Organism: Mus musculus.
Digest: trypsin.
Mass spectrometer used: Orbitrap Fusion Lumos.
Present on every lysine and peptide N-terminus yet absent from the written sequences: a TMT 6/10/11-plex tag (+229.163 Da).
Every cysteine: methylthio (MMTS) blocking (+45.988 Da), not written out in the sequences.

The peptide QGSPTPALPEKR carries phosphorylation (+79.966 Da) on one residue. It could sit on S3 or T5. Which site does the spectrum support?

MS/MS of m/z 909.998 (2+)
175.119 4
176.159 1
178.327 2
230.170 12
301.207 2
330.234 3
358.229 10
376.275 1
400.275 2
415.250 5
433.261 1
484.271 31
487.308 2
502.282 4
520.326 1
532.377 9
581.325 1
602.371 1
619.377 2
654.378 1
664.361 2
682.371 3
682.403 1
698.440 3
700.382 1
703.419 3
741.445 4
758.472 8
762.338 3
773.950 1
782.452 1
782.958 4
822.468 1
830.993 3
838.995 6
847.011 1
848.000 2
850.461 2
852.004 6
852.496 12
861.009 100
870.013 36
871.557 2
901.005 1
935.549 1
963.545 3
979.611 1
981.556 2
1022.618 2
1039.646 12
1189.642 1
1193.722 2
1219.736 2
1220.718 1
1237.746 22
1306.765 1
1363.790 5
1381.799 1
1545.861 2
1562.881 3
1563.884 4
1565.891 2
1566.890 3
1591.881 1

Site: S3. Peptide: QGS[Phospho]PTPALPEKR. With the modification on S3 there is a fit to y9²⁺ at 619.377 and y9 at 1237.746; with it on T5 there is not.

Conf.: 99%
Ions assigned:
  861.009 precursor-H3PO4²⁺
  484.271 b3-H3PO4
  1237.746 y9
  1039.646 y7
  230.170 intact tag
  358.229 b1
  532.377 y2
  758.472 y4
  415.250 b2
  1363.790 y11-H3PO4
  175.119 y1
  741.445 y4-NH3
  963.545 b8-H3PO4
  330.234 a1
  762.338 b5-H2O
  682.371 b5-H3PO4
  1022.618 y7-NH3
  871.557 y5
  619.377 y9²⁺
  1219.736 y9-H2O
  850.461 b7-H3PO4
  487.308 internal EK
  520.326 y7²⁺
  1220.718 y9-NH3
  1189.642 b10-H3PO4
  682.403 y11-H3PO4²⁺
  1306.765 y10-H3PO4
  773.950 b11-H3PO4²⁺
  581.325 b4-H3PO4